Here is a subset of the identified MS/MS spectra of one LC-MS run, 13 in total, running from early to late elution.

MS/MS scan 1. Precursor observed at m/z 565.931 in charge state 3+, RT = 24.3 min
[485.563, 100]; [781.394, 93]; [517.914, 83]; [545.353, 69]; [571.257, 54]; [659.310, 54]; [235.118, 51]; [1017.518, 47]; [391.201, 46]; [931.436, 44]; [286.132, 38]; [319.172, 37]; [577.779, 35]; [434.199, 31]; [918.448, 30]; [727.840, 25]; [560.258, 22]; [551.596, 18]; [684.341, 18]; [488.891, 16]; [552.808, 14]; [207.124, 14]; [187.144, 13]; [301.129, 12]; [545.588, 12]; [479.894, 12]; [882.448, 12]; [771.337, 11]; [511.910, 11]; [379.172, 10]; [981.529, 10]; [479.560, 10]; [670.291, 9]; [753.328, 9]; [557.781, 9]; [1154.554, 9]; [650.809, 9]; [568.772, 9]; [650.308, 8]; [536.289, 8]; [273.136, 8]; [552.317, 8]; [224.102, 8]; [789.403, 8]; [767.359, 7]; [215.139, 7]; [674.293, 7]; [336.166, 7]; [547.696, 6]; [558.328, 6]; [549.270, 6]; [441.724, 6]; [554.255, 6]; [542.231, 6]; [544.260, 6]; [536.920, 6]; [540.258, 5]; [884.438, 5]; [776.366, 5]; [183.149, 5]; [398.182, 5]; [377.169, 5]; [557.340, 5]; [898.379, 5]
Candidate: [Carbamyl]-TPHYGSQTPLHDGSR
Confidence: 99%
Not ruled out: none
Cleavages seen: 11 of 14 | Observed mass: 1694.771 Da
Peak assignments:
207.124 int. PH-CO
224.102 b2-H2O
235.118 int. PH
273.136 int. HY-CO
286.132 y5++
301.129 int. HY
319.172 y3
379.172 b3
391.201 y7++
398.182 int. PHY
434.199 y4
441.724 y8++
485.563 y13+++
517.914 y14+++
540.258 y10-H2O++
542.231 b4
549.270 y10++
560.258 prec-NH3+++
568.772 y11-H2O++
571.257 y5
577.779 y11++
650.308 y12-H2O++
650.809 y12-H2O++ M+1
659.310 y12++
670.291 int. PHYGSQ
684.341 y6
727.840 y13++
767.359 y14-H2O++
776.366 y14++
781.394 y7
882.448 y8
1154.554 y11

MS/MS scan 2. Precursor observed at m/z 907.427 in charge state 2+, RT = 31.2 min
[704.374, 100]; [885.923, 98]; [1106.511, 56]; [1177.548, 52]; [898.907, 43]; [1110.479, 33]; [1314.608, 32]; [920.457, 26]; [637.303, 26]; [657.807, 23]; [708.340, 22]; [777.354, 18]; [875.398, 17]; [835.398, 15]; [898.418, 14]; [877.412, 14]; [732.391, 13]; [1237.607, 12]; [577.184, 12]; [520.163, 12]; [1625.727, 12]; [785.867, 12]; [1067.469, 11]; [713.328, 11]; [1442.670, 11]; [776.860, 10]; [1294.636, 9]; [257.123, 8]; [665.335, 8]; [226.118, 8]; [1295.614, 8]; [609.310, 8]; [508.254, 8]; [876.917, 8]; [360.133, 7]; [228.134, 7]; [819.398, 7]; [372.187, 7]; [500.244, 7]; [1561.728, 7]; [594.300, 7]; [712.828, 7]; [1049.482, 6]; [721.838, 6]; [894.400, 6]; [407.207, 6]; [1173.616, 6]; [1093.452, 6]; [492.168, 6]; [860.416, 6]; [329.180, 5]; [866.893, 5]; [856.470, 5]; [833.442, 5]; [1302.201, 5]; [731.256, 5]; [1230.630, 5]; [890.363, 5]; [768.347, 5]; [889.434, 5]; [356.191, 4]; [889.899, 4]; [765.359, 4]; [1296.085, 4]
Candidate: [Carbamyl]-TVQQHAGETDPVTTMR
Confidence: 99%
Not ruled out: none
Cleavages seen: 12 of 15 | Observed mass: 1812.839 Da
Peak assignments:
226.118 b2-H2O
228.134 int. VQ
257.123 int. QQ
356.191 int. VQQ
372.187 b3
407.207 y3
500.244 b4
508.254 y4
609.310 a5
637.303 b5
657.807 y12++
704.374 y6
708.340 b6
712.828 y13-H2O++
713.328 y13-NH3++
721.838 y13++
765.359 b7
776.860 y14-H2O++
777.354 y14-NH3++
785.867 y14++
819.398 y7
835.398 y15++
894.400 b8
898.418 prec-H2O++
898.907 prec-NH3++
920.457 y8
1049.482 y9
1093.452 b10-NH3
1106.511 y10
1110.479 b10
1177.548 y11
1314.608 y12
1442.670 y13

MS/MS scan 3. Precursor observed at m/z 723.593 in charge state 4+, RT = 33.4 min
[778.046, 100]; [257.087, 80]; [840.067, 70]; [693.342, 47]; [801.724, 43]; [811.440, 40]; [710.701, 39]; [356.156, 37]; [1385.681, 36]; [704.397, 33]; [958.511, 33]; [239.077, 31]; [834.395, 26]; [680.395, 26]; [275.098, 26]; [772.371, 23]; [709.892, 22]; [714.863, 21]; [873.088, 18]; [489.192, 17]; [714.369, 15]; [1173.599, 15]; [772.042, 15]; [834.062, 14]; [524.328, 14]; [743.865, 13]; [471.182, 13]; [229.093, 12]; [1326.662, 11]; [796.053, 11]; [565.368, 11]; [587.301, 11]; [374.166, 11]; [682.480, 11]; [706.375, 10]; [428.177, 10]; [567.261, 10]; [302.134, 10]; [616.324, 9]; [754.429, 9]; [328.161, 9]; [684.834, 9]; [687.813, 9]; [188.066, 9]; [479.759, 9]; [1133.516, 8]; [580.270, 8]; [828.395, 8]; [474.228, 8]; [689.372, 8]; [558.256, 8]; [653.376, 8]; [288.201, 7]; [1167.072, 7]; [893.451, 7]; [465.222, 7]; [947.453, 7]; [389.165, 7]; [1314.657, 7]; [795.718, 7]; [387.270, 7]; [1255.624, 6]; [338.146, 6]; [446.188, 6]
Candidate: [Carbamyl]-GSSVDAPPRPC[Carbamidomethyl]HTTPDSQFGTEHVLR
Confidence: 99%
Not ruled out: none
Cleavages seen: 14 of 25 | Observed mass: 2890.343 Da
Peak assignments:
188.066 b2
257.087 b3-H2O
275.098 b3
288.201 y2
302.134 int. SVD
356.156 b4-H2O
374.166 b4
387.270 y3
389.165 int. SSVD
428.177 int. PDSQ
471.182 b5-H2O
479.759 y8++
489.192 b5
524.328 y4
587.301 y10++
653.376 y5
684.834 y12-NH3++
693.342 y12++
743.865 y13++
778.046 y20+++
801.724 y21+++
811.440 y7
840.067 y22+++
873.088 y23+++
958.511 y8
1173.599 y10
1385.681 y12

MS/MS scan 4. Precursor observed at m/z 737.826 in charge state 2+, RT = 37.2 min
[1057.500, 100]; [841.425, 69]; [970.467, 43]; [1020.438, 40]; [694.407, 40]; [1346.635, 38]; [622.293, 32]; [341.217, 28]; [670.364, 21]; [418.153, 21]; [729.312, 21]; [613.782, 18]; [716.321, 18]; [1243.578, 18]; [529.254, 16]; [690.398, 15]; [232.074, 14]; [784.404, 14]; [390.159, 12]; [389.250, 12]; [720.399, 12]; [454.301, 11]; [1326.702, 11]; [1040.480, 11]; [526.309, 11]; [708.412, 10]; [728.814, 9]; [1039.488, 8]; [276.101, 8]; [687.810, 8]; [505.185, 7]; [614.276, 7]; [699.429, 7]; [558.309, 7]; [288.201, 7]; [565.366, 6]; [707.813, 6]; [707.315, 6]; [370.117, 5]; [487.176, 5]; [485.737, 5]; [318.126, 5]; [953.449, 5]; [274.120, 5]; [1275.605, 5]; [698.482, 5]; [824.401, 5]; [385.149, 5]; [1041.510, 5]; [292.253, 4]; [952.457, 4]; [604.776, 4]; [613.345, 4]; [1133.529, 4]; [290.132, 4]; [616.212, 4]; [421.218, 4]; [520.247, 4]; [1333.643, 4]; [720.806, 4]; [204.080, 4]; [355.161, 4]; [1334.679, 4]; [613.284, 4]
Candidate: [Carbamyl]-GMWSEGNGSHTIR
Confidence: 99%
Not ruled out: none
Cleavages seen: 11 of 12 | Observed mass: 1473.637 Da
Peak assignments:
204.080 a2
232.074 b2
274.120 int. WS
288.201 y2
290.132 int. MW-CO
318.126 int. MW
389.250 y3
390.159 a3
418.153 b3
421.218 y8++
485.737 y9++
487.176 b4-H2O
505.185 b4
520.247 y10-H2O++
526.309 y4
529.254 y10++
613.284 y11-H2O++
613.345 y5
613.782 y11-NH3++
616.212 b5-H2O
622.293 y11++
670.364 y6
687.810 y12++
728.814 prec-H2O++
729.312 prec-NH3++
784.404 y7
824.401 y8-NH3
841.425 y8
952.457 y9-H2O
953.449 y9-NH3
970.467 y9
1039.488 y10-H2O
1040.480 y10-NH3
1057.500 y10
1243.578 y11

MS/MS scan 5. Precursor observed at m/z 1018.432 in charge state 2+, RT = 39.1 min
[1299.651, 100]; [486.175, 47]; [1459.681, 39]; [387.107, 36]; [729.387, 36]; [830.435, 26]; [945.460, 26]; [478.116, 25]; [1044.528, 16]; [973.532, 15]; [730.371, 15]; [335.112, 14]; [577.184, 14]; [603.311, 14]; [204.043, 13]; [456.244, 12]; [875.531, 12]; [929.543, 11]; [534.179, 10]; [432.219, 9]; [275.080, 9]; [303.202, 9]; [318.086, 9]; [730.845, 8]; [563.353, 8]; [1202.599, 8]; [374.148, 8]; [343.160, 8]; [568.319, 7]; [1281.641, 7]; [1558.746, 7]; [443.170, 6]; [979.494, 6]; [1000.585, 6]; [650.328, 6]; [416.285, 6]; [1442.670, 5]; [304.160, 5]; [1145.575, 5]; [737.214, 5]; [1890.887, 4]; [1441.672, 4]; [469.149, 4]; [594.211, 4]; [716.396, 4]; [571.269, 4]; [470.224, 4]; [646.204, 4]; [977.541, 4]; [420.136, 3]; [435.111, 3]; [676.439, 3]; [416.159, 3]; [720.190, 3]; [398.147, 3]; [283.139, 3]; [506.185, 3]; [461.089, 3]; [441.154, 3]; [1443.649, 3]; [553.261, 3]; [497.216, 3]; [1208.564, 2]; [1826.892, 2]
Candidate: [Carbamyl]-C[Carbamidomethyl]NC[Carbamidomethyl]VC[Carbamidomethyl]PGTVDTPSLQER
Confidence: 99%
Not ruled out: none
Cleavages seen: 13 of 16 | Observed mass: 2034.849 Da
Peak assignments:
204.043 b1
275.080 int. NC[Carbamidomethyl]
304.160 y2
318.086 b2
374.148 int. NC[Carbamidomethyl]V
416.159 int. C[Carbamidomethyl]PGT
420.136 int. C[Carbamidomethyl]VC[Carbamidomethyl]
432.219 y3
461.089 b3-NH3
470.224 int. PGTVD
478.116 b3
534.179 int. NC[Carbamidomethyl]VC[Carbamidomethyl]
571.269 int. PGTVDT
577.184 b4
650.328 y12++
720.190 b5-NH3
729.387 y6
737.214 b5
830.435 y7
945.460 y8
1044.528 y9
1145.575 y10
1202.599 y11
1281.641 y12-H2O
1299.651 y12
1441.672 y13-H2O
1442.670 y13-H2O M+1
1459.681 y13
1558.746 y14

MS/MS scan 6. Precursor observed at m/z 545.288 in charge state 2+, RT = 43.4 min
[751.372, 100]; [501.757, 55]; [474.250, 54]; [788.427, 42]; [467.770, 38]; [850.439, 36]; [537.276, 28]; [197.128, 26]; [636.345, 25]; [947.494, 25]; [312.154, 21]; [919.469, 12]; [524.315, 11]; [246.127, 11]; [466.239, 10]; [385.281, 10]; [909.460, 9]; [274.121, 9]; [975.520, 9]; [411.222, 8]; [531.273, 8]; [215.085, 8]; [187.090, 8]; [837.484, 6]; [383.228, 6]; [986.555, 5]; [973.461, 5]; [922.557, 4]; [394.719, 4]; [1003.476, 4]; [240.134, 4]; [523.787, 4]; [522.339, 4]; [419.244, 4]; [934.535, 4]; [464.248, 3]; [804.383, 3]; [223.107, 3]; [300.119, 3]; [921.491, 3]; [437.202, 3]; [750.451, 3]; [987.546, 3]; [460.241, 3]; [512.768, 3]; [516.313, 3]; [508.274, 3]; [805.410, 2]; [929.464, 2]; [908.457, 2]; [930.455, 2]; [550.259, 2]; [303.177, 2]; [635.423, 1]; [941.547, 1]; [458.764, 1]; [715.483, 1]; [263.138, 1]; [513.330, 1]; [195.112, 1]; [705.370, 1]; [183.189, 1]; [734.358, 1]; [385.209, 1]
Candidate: [Carbamyl]-VPVDVAYQR
Confidence: 99%
Not ruled out: none
Cleavages seen: 7 of 8 | Observed mass: 1088.561 Da
Peak assignments:
197.128 int. PV
240.134 b2
303.177 y2
312.154 int. PVD
385.209 int. VDVA
411.222 int. PVDV
466.239 y3
474.250 y8++
537.276 y4
636.345 y5
751.372 y6
850.439 y7
947.494 y8

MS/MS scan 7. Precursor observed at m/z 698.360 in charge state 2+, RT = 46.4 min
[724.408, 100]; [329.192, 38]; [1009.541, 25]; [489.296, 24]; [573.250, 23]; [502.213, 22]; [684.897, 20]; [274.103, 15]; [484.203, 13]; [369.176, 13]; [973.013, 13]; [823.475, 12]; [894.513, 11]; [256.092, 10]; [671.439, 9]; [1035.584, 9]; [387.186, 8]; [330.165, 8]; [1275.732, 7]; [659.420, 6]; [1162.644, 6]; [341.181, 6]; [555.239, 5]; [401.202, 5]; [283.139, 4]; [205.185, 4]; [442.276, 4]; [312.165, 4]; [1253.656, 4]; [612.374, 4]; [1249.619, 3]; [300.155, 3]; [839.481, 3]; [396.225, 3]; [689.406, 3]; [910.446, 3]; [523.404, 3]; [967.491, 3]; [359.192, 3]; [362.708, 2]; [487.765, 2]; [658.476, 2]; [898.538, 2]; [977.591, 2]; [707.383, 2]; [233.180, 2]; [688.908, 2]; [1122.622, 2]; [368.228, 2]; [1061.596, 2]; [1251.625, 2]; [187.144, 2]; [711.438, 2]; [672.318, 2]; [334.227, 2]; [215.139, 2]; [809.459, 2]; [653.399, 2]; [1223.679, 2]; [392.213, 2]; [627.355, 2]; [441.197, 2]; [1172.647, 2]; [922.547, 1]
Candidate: [Carbamyl]-ETIDAVPNAIPGR
Confidence: 99%
Not ruled out: none
Cleavages seen: 9 of 12 | Observed mass: 1394.705 Da
Peak assignments:
187.144 int. TI-CO
215.139 int. TI
256.092 b2-H2O
274.103 b2
283.139 int. PNA
300.155 int. IDA
312.165 y3-NH3
329.192 y3
330.165 int. TID
359.192 a3
362.708 y7++
369.176 b3-H2O
387.186 b3
396.225 int. PNAI
401.202 int. TIDA
442.276 y4
484.203 b4-H2O
502.213 b4
555.239 b5-H2O
573.250 b5
627.355 y6
672.318 b6
707.383 y7-NH3
724.408 y7
823.475 y8
894.513 y9
1009.541 y10
1122.622 y11
1223.679 y12

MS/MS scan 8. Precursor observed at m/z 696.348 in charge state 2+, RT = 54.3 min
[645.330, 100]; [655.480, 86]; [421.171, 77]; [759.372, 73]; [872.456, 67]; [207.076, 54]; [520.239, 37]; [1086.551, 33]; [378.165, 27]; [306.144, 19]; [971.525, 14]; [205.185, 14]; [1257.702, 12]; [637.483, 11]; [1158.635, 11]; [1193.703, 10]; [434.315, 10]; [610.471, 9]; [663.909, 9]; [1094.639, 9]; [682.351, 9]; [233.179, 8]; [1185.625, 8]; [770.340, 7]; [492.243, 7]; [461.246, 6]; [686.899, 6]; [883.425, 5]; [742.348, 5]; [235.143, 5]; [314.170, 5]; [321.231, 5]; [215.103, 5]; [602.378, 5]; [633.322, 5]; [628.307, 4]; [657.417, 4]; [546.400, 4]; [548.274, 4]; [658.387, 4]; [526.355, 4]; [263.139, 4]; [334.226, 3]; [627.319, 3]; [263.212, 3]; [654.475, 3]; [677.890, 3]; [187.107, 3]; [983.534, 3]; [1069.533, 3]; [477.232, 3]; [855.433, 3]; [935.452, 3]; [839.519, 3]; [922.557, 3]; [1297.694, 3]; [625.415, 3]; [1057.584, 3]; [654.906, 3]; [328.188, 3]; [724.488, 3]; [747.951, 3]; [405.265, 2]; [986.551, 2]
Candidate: [Carbamyl]-YVDVLNPSGTQR
Confidence: 99%
Not ruled out: none
Cleavages seen: 8 of 11 | Observed mass: 1390.681 Da
Peak assignments:
187.107 int. VD-CO
207.076 b1
215.103 int. VD
306.144 b2
314.170 int. VDV
328.188 int. DVL
421.171 b3
461.246 y4
492.243 a4
520.239 b4
548.274 y5
627.319 y6-H2O
628.307 y6-NH3
633.322 b5
645.330 y6
742.348 y7-NH3
759.372 y7
855.433 y8-NH3
872.456 y8
971.525 y9
1069.533 y10-NH3
1086.551 y10
1185.625 y11

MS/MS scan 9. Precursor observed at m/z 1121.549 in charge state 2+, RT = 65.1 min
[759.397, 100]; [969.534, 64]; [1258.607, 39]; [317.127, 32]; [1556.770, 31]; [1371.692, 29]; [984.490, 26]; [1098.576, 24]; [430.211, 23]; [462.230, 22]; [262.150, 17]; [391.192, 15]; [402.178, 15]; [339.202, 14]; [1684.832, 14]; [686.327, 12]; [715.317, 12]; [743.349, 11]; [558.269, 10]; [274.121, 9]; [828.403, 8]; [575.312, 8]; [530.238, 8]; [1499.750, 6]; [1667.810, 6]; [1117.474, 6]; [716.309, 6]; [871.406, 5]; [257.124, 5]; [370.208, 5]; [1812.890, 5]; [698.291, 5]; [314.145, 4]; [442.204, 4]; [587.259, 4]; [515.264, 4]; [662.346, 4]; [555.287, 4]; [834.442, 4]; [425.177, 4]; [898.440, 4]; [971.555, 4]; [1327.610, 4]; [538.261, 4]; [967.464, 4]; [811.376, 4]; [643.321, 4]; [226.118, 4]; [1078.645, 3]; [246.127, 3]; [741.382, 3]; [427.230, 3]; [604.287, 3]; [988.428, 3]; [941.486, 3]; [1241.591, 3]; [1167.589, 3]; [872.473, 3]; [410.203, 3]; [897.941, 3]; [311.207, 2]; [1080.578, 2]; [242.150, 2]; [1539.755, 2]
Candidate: [Carbamyl]-LC[Carbamidomethyl]LQQGQLC[Carbamidomethyl]EPLPSLAESR
Confidence: 99%
Not ruled out: none
Cleavages seen: 16 of 18 | Observed mass: 2241.083 Da
Peak assignments:
242.150 int. LQ
246.127 int. C[Carbamidomethyl]L-CO
257.124 int. QQ
262.150 y2
274.121 int. C[Carbamidomethyl]L
314.145 int. QQG
317.127 b2
370.208 int. LQQ
391.192 y3
402.178 int. C[Carbamidomethyl]LQ
427.230 int. LQQG
430.211 b3
442.204 int. QQGQ
462.230 y4
530.238 int. C[Carbamidomethyl]LQQ
558.269 b4
575.312 y5
662.346 y6
686.327 b5
741.382 y7-H2O
743.349 b6
759.397 y7
871.406 b7
872.473 y8
897.941 y16-H2O++
898.440 y16-NH3++
967.464 b8-NH3
969.534 y9
984.490 b8
1098.576 y10
1241.591 y11-NH3
1258.607 y11
1371.692 y12
1499.750 y13
1539.755 y14-NH3
1556.770 y14
1684.832 y15
1812.890 y16

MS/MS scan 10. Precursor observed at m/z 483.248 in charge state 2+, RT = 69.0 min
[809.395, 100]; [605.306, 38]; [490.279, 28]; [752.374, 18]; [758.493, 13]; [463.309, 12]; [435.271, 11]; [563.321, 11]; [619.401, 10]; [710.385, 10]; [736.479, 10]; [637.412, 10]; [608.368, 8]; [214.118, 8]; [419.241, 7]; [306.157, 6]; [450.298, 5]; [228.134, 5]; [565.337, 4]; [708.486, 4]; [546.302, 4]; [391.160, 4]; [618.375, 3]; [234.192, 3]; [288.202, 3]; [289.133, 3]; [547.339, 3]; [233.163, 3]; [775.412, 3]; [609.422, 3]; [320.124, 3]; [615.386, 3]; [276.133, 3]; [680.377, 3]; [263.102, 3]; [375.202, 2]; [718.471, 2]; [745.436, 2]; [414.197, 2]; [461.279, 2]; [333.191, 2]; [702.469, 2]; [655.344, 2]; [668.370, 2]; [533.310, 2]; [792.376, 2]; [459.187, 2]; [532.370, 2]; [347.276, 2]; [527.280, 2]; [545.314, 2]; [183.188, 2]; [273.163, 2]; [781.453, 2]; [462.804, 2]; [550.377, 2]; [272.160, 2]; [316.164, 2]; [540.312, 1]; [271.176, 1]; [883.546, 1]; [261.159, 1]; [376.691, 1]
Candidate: [Carbamyl]-IGFDAIMR
Confidence: 99%
Not ruled out: none
Cleavages seen: 6 of 7 | Observed mass: 964.481 Da
Peak assignments:
214.118 b2
263.102 int. FD
289.133 y2-NH3
306.157 y2
320.124 int. GFD
333.191 a3
376.691 y6++
391.160 int. GFDA
419.241 y3
490.279 y4
605.306 y5
752.374 y6
792.376 y7-NH3
809.395 y7

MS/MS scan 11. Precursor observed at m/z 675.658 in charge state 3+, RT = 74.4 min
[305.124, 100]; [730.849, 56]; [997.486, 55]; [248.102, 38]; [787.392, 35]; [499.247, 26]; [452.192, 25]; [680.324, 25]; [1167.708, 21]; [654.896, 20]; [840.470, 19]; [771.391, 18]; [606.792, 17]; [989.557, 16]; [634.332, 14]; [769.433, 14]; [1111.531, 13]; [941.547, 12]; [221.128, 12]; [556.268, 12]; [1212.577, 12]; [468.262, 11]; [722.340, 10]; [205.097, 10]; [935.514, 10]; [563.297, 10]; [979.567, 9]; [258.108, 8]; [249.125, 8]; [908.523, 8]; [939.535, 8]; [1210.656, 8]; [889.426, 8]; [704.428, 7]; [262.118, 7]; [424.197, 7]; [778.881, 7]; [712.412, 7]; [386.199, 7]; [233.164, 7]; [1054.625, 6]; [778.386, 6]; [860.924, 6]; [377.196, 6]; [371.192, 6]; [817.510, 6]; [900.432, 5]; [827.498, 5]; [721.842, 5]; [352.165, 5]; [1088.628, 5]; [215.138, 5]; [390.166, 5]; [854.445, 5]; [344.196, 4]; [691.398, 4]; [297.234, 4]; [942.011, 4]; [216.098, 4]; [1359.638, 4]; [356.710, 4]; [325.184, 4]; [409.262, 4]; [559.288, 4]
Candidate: [Carbamyl]-GFGFITFTNPEHASVAMR
Confidence: 99%
Not ruled out: none
Cleavages seen: 13 of 17 | Observed mass: 2023.952 Da
Peak assignments:
205.097 int. FG
215.138 int. IT
216.098 int. TN
221.128 int. TF-CO
248.102 b2
249.125 int. TF
305.124 b3
352.165 int. FGF
377.196 y3
386.199 y7++
424.197 a4
452.192 b4
499.247 y9++
556.268 y10++
563.297 y5
606.792 y11++
634.332 y6
680.324 y12++
721.842 y13-H2O++
722.340 y13-NH3++
730.849 y13++
771.391 y7
778.386 y14-H2O++
778.881 y14-NH3++
787.392 y14++
860.924 y15++
900.432 y8
997.486 y9
1111.531 y10
1212.577 y11
1359.638 y12

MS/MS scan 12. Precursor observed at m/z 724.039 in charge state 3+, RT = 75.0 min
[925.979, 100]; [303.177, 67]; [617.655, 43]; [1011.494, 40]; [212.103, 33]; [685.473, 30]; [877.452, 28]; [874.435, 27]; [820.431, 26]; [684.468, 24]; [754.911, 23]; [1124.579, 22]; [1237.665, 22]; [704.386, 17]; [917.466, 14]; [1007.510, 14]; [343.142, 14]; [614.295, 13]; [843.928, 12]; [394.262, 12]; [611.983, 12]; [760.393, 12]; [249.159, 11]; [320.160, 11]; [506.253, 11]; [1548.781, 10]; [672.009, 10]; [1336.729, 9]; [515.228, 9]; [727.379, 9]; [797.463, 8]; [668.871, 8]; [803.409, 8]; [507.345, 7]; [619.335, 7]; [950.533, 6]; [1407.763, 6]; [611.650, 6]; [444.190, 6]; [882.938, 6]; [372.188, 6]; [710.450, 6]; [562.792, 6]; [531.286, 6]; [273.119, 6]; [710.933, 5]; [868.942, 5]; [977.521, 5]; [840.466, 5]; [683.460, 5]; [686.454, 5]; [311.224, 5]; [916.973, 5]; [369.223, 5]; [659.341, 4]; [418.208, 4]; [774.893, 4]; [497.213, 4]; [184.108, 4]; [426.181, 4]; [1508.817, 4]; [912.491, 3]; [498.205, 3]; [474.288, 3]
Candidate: [Carbamyl]-LYPNMTAVLLHNTQLDQR
Confidence: 99%
Not ruled out: none
Cleavages seen: 15 of 17 | Observed mass: 2169.095 Da
Peak assignments:
184.108 int. PN-CO
212.103 int. PN
303.177 y2
320.160 b2
343.142 int. PNM
372.188 y6-NH3++
418.208 y3
444.190 int. PNMT
506.253 y8++
515.228 int. PNMTA
531.286 y4
562.792 y9++
614.295 int. PNMTAV
617.655 y16+++
619.335 y10++
659.341 y5
668.871 y11++
672.009 y17+++
704.386 y12++
754.911 y13++
760.393 y6
868.942 y15-NH3++
874.435 y7
877.452 y15++
916.973 y16-H2O++
917.466 y16-NH3++
925.979 y16++
1007.510 y17++
1011.494 y8
1124.579 y9
1237.665 y10
1336.729 y11
1407.763 y12
1508.817 y13

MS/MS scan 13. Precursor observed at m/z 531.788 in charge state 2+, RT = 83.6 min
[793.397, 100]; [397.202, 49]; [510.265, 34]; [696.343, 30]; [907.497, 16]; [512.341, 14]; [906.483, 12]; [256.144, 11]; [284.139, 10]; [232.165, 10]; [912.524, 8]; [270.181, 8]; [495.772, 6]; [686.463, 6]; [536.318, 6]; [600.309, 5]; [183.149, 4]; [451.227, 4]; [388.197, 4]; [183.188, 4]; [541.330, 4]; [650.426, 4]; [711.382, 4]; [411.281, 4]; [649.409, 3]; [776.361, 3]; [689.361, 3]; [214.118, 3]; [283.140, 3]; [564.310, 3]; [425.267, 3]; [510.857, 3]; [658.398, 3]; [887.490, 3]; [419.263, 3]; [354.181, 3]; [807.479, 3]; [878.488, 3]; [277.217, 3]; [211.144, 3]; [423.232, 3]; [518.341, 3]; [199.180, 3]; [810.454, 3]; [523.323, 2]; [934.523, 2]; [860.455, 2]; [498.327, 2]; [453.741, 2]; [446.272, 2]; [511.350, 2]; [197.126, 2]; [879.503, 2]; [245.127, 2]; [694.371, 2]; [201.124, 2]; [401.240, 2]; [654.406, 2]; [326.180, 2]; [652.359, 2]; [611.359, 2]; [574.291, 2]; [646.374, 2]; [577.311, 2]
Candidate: [Carbamyl]-ILPWSTFR
Confidence: 99%
Not ruled out: none
Cleavages seen: 5 of 7 | Observed mass: 1061.561 Da
Peak assignments:
183.149 int. LP-CO
211.144 int. LP
256.144 int. PW-CO
270.181 b2
284.139 int. PW
388.197 y6-H2O++
397.202 y6++
423.232 y3
453.741 y7++
510.265 y4
696.343 y5
793.397 y6
906.483 y7

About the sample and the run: The analysed material came from Homo sapiens. Proteolytic enzyme: trypsin. The technique used to fragment the peptides was HCD.